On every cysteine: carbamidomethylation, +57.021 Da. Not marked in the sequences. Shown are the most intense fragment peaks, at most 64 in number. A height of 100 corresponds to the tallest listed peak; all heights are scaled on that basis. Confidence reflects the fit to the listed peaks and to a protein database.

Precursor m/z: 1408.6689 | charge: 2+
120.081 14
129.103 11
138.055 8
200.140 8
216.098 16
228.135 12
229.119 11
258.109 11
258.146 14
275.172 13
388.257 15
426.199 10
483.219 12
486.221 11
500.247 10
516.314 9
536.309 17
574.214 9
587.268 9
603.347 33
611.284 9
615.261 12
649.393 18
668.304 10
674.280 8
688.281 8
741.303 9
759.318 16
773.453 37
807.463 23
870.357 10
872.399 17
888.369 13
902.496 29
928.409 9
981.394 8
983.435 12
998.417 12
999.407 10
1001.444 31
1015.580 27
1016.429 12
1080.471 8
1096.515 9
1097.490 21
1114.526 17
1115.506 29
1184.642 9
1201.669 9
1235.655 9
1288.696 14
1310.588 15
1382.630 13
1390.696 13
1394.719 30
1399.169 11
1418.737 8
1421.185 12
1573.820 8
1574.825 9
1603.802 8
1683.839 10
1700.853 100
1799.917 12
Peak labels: 275.172 = y2 +QK, 388.257 = y3 +I, 516.314 = y4 +Q, 603.347 = y5 +S, 773.453 = y7 +GL, 902.496 = y8 +E, 1015.580 = y9 +L, 1201.669 = y10 +W, 1288.696 = y11 +S, 1603.802 = y14 +GEE, 1700.853 = y15 +P, 1799.917 = y16 +V, 228.135 = b2 +QV, 500.247 = b5 +SQG, 1016.429 = b10, 1115.506 = b11 +V, 129.103 = y1-H2O, 258.146 = y2-NH3, 1184.642 = y10-NH3, 1683.839 = y15-NH3, 426.199 = b4-NH3, 483.219 = b5-NH3, 611.284 = b6-NH3, 668.304 = b7-NH3, 998.417 = b10-H2O, 999.407 = b10-NH3, 1097.490 = b11-H2O, 200.140 = a2, 1399.169 = p-H2O(2+), 216.098 = int. SQ
Best candidate: QVSQGQGSEDVPGEESWLEGLSQIQK as its M+1 isotope
Confidence: probable
Also possible: none close
PTMs: none | Monoisotopic mass: 2814.3308 Da

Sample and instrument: The sample under study is from Homo sapiens. Conditions of this sample: material: kidney tissue; method: LC-MS/MS, Q Exactive HF. Proteins were subjected to digestion with trypsin. Ions fragmented via HCD.